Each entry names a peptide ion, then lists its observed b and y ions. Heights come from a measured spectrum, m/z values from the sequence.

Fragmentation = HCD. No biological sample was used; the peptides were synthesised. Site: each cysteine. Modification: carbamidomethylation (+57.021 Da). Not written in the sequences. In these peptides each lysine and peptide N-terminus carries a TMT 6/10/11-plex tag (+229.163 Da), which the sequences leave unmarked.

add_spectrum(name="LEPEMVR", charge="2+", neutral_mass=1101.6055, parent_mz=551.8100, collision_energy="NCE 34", mz_array=np.array([175.119, 274.187, 343.254, 405.228, 472.297, 569.350, 631.323, 698.392, 760.366, 829.433, 928.501]), intensity_array=np.array([899, 50, 280, 440, 859, 40, 889, 999, 290, 859, 360]), ion=["y1", "y2", "b1", "y3", "b2", "b3", "y5", "b4", "y6", "b5", "b6"])

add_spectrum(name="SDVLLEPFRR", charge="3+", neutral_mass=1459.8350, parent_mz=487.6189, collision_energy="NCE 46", mz_array=np.array([175.119, 239.648, 288.174, 317.202, 331.220, 432.229, 515.314, 531.298, 575.341, 644.382, 704.384, 757.466, 817.468]), intensity_array=np.array([360, 10, 130, 50, 10, 999, 60, 509, 60, 250, 10, 40, 10]), ion=["y1", "y3 2+", "y4 2+", "b1", "y2", "b2", "y8 2+", "b3", "y4", "b4", "y5", "b5", "y6"])

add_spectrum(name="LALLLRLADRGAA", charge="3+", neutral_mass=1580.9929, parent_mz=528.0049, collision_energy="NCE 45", mz_array=np.array([161.092, 343.254, 374.215, 414.291, 455.326, 489.242, 527.375, 528.320, 547.387, 560.279, 584.862, 604.900, 620.380, 640.460, 673.363, 753.544]), intensity_array=np.array([70, 390, 380, 899, 220, 160, 999, 380, 80, 240, 70, 430, 110, 559, 440, 100]), ion=["y2", "b1", "y4", "b2", "b6 2+", "y5", "b3", "y10 2+", "b8 2+", "y6", "y11 2+", "b9 2+", "y12 2+", "b4", "y7", "b5"])

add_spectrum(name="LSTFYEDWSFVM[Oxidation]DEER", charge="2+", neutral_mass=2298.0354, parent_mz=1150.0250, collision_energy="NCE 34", mz_array=np.array([175.119, 304.162, 343.254, 430.286, 433.204, 531.334, 548.231, 678.402, 695.266, 794.335, 841.466, 941.403, 970.508, 1028.435, 1085.535, 1214.515, 1271.615, 1358.647, 1505.715, 1604.783]), intensity_array=np.array([541, 458, 791, 500, 833, 416, 125, 458, 83, 42, 291, 42, 291, 83, 999, 250, 125, 125, 83, 83]), ion=["y1", "y2", "b1", "b2", "y3", "b3", "y4", "b4", "y5", "y6", "b5", "y7", "b6", "y8", "b7", "y9", "b8", "b9", "b10", "b11"])